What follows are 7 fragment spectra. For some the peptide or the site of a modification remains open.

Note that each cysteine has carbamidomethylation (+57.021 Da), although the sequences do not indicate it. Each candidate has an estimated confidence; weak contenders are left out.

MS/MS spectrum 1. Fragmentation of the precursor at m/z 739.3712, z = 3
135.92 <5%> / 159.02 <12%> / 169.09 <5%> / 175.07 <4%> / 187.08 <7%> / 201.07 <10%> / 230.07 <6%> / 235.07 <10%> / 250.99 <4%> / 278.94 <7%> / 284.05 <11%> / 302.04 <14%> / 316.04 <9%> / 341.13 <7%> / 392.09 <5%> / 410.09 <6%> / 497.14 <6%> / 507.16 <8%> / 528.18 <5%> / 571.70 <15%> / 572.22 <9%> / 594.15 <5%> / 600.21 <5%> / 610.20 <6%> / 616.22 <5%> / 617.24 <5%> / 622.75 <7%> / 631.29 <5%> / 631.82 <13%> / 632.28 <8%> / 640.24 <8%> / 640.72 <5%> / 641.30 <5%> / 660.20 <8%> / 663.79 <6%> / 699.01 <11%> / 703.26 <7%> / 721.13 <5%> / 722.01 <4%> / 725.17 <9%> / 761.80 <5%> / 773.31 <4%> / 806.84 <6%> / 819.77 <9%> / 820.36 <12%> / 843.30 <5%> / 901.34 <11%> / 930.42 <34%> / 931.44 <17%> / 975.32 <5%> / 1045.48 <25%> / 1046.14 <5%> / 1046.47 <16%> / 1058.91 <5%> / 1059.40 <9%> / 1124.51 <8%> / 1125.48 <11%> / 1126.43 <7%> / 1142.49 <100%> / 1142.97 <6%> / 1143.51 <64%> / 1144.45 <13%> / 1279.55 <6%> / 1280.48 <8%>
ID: VSDLYDMIHPN[+0.9840]SLNNLTIR
Certainty: 65%
Lower-ranked matches: VSDLYDMIHPNSLNN[+0.9840]LTIR, 15%; VSDLYDMIHPNSLN[+0.9840]NLTIR, 15%
The fragments leave the site open.
Identified fragments, taking the likeliest candidate:
1142.49: y10+
930.42: y8+
1045.48: y9+
931.44: y8+ M+1
571.70: y10++
302.04: b3+
820.36: y14++
159.02: a2+
284.05: b3-H2O+
901.34: y15++
1125.48: y10-NH3+
1059.40: y18++
640.24: y11++
1124.51: y10-H2O+
187.08: b2+
1126.43: y10-NH3+ M+1
1279.55: y11+
169.09: b2-H2O+
843.30: y7+
631.29: y11-H2O++
616.22: y5+
135.92: Y immonium
175.07: y1+

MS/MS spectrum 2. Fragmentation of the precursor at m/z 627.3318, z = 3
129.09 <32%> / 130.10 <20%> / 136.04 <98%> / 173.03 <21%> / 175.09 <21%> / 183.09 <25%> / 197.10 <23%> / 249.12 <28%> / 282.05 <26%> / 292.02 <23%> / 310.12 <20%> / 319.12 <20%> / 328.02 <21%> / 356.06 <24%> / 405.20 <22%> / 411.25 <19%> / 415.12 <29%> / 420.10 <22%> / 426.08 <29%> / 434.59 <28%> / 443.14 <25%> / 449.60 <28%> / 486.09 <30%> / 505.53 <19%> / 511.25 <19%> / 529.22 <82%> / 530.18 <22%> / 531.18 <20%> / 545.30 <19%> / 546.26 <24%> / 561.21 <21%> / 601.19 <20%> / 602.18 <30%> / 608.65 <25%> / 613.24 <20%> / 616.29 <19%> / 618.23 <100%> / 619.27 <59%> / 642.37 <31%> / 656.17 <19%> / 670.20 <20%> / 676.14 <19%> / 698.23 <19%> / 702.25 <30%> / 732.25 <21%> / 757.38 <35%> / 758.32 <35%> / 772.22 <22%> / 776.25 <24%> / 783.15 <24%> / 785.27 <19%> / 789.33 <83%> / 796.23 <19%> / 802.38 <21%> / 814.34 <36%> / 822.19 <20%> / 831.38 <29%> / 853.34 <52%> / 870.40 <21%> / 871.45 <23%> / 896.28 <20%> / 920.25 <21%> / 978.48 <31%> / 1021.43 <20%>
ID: YQITILGGGYPVPTTN[+0.9840]GK
Certainty: 95%
Calculated monoisotopic mass: 1878.9727 Da
Identified fragments:
618.23: y6+
136.04: Y immonium
789.33: b7+
814.34: y8+
129.09: y1-H2O+
546.26: y11++
292.02: b2+
420.10: y4+
405.20: b3+
732.25: b6+
319.12: y3+
601.19: y6-NH3+ or b5-H2O+

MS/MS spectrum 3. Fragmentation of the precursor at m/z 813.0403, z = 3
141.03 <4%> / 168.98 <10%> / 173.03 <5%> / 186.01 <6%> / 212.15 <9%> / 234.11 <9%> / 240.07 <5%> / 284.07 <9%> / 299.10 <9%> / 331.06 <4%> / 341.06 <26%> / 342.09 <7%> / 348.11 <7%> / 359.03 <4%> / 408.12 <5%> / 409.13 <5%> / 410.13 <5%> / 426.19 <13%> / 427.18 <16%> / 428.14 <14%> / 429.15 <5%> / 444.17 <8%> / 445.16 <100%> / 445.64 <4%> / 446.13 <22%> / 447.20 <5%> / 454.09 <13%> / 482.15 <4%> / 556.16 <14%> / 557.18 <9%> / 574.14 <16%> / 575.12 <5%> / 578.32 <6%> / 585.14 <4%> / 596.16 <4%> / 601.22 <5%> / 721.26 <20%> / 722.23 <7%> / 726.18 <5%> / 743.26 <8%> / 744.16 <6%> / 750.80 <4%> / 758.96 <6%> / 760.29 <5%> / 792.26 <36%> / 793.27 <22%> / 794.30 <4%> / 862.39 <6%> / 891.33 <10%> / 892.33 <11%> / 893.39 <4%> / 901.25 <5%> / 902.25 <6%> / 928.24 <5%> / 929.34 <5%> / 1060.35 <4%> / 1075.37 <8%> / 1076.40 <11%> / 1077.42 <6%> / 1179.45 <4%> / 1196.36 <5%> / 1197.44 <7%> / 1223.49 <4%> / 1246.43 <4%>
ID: EGN[+0.9840]GLFNGEHSAFGQVAFEPNSK
Certainty: 99%
Calculated monoisotopic mass: 2436.0982 Da
Identified fragments:
445.16: y4+
792.26: y7+
341.06: b4-H2O+
793.27: y7+ M+1
721.26: y6+
574.14: y5+
427.18: y4-H2O+
556.16: y5-H2O+
454.09: b5-H2O+
1076.40: y10+
891.33: y8+
168.98: b2-H2O+
234.11: y2+
284.07: b3-H2O+
444.17: a5+
348.11: y3+
722.23: y6+ M+1
1077.42: y10+ M+1
902.25: b9-NH3+
575.12: y5+ M+1
1196.36: b12-H2O+
359.03: b4+
1223.49: y11+

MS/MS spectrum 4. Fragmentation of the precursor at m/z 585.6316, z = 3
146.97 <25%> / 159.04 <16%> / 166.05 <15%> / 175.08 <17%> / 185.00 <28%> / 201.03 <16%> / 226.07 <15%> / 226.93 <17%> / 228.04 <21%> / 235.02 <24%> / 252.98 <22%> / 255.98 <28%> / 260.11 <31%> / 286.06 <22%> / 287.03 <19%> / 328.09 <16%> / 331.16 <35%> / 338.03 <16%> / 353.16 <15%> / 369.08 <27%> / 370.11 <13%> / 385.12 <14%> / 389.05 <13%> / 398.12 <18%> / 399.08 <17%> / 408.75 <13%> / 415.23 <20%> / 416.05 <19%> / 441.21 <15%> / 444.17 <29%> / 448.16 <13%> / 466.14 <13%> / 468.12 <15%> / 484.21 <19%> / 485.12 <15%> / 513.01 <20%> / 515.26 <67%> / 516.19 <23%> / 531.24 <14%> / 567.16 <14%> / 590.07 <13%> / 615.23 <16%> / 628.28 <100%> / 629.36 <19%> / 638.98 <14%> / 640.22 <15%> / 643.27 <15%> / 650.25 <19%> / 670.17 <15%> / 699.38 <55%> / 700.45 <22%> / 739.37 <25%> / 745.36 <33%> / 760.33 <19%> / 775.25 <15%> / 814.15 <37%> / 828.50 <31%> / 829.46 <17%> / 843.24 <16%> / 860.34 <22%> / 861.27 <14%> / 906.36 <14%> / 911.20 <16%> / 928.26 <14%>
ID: GGGDEPEN[+0.9840]GLEALAIALK
Certainty: 85%
Lower-ranked matches: something unlisted, 15%
Calculated monoisotopic mass: 1753.8734 Da
Identified fragments:
628.28: y6+
515.26: y5+
699.38: y7+
814.15: b9+
331.16: y3+
260.11: y2+
828.50: y8+
444.17: y4+
146.97: y1+
516.19: y5+ M+1
700.45: y7+ M+1
513.01: b6+
629.36: y6+ M+1
829.46: y8+ M+1
670.17: y13++

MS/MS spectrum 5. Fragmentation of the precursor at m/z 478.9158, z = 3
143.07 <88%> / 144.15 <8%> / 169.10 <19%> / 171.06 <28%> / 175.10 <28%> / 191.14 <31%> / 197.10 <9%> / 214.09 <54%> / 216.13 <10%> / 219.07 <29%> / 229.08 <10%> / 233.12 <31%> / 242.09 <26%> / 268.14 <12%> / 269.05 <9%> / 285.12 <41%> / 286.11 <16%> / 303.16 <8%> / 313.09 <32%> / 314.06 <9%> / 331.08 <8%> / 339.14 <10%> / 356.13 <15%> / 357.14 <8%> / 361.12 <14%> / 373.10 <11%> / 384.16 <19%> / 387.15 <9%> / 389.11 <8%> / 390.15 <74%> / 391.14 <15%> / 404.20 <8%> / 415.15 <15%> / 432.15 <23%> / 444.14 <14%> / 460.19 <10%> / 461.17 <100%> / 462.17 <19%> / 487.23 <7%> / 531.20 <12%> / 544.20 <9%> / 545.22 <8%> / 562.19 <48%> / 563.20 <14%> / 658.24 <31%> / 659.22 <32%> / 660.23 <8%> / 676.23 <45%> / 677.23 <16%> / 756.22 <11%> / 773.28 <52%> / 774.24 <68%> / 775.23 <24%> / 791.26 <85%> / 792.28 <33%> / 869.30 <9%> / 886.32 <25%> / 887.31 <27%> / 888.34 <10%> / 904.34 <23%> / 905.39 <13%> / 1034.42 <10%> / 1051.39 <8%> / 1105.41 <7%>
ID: AAAVAFINN[+0.9840]TASQR
Certainty: 75%
Lower-ranked matches: AAAVAFIN[+0.9840]NTASQR, 25%
The fragments leave the site open.
Identified fragments, taking the likeliest candidate:
461.17: y4+
143.07: b2+
791.26: y7+
390.15: y3+
214.09: b3+
562.19: y5+
285.12: y2-H2O+
792.28: y7+ M+1
659.22: y6-H2O+
313.09: b4+
175.10: y1+
887.31: y8-NH3+
886.32: y8-H2O+
904.34: y8+
462.17: y4+ M+1
384.16: b5+
677.23: y6+
391.14: y3+ M+1
356.13: a5+
563.20: y5+ M+1
905.39: y8+ M+1
531.20: b6+
373.10: y3-NH3+
1034.42: y9-NH3+
888.34: y8-NH3+ M+1
339.14: y6++
387.15: y7-H2O++
544.20: y5-H2O+
303.16: y2+
1051.39: y9+
1105.41: y10-NH3+

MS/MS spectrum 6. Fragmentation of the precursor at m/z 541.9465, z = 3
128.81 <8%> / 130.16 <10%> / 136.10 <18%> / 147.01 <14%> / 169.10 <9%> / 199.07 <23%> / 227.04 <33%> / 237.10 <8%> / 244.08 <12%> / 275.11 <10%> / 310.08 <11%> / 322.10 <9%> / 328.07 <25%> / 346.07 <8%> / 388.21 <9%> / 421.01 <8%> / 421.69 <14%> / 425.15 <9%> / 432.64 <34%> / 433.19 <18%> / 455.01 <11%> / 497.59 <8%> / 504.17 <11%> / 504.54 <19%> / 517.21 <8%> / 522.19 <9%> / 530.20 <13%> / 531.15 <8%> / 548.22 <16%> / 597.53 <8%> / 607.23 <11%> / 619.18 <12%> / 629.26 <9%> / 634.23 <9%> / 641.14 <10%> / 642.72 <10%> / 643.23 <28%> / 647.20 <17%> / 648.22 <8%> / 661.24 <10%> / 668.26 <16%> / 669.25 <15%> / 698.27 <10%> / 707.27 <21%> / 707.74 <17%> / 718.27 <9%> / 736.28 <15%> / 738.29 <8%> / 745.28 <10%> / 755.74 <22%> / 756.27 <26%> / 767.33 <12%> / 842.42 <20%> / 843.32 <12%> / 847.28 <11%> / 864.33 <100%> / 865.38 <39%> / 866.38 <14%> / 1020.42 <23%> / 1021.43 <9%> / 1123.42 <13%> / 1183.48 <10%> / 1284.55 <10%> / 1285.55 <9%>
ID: IPETYGVPVEEIQK and a sodium ion in place of a proton (+21.982 Da), position not fixed by the fragments
Certainty: 90%
Identified fragments:
864.33: y7+
865.38: y7+ M+1
432.64: y7++
756.27: y13++
1020.42: y9+
707.27: y12++
136.10: Y immonium
668.26: y5+
147.01: y1+
619.18: b11++
767.33: y6+
642.72: y11++
661.24: b6+
1284.55: y11+
1183.48: y10+
275.11: y2+
1285.55: y11+ M+1
322.10: b3-H2O+
388.21: y3+
1021.43: y9+ M+1
517.21: y4+
128.81: y1-H2O+

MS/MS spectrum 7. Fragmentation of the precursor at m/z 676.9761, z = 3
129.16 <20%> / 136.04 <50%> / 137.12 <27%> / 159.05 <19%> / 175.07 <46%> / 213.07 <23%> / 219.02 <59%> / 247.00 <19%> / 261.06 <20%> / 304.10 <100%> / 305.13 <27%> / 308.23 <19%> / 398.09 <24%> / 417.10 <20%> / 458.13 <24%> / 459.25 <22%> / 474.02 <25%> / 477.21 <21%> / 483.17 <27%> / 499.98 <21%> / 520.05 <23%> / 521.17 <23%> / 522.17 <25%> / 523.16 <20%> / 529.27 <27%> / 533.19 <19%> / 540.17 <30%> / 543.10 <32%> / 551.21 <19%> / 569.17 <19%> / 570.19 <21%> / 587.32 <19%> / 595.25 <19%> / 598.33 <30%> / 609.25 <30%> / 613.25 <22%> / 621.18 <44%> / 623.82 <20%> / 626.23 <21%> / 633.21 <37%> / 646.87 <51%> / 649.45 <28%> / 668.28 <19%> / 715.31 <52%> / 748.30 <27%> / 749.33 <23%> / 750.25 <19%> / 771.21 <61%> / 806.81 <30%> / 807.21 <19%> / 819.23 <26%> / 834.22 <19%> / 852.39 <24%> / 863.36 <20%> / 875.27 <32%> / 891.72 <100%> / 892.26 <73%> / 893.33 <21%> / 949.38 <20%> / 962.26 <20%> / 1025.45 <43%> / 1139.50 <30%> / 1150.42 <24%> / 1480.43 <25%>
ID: FVGLALDDDNQADLTDER with a sodium ion in place of a proton (+21.982 Da) (unlocalised)
Certainty: 90%
Identified fragments:
304.10: y2+ or b3+
891.72: y16++
771.21: y13++
219.02: a2+
175.07: y1+
633.21: y5+
806.81: y14++
748.30: y6+
819.23: y7+
522.17: y9-H2O++
520.05: y4+
863.36: y15++ or b16++
417.10: b4+
247.00: b2+

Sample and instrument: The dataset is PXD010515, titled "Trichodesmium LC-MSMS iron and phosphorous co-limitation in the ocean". Organism(s): Trichodesmium erythraeum IMS101. Experimental condition: strain: IMS101. Cleaved with trypsin. The peptides were measured on Orbitrap Fusion. Low-resolution MS/MS; allow 0.5 m/z on fragment masses.